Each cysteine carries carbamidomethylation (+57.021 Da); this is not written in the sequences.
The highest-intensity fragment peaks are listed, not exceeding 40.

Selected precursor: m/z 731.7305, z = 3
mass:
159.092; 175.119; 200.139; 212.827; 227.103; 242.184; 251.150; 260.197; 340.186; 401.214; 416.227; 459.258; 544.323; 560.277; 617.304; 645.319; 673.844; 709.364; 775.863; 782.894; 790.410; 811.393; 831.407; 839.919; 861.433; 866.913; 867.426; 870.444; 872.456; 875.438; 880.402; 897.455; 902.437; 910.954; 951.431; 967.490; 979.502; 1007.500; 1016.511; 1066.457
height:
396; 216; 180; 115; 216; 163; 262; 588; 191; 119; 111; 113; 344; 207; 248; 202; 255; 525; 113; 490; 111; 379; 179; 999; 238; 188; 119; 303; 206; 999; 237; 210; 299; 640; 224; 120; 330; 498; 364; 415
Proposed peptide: KAQEEQRHPELAFNAALLK (confidence 99%)
PTMs: none
Molecular formula: C97H157N29O29
Calculated monoisotopic mass: 2192.1702 Da
Bond coverage: 11 of 18
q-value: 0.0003
Order not shown by the fragments: K1-A2, Q3-R7, P9-E10, L18-K19
Matched peaks:
b2: 200.139
internal PE: 227.103
y2-H2O: 242.184
y2: 260.197
internal PEL: 340.186
b10++: 617.304
b11++: 673.844
b12++: 709.364
b13++: 782.894
b14-NH3++: 831.407
b14++: 839.919
b7: 870.444
b15++: 875.438
b16-NH3++: 902.437
b16++: 910.954
b17++: 967.490
a8: 979.502
b8: 1007.500

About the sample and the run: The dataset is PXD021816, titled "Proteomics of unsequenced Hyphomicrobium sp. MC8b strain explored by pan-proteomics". The sample under study is from Hyphomicrobium sp. MC8b. Sample conditions: strain: MC8b; material: cells; medium: mineral minimal medium; time: exponential phase; genome: PRJEB40967. Proteolysis: trypsin. Analysis was carried out on Q Exactive HF.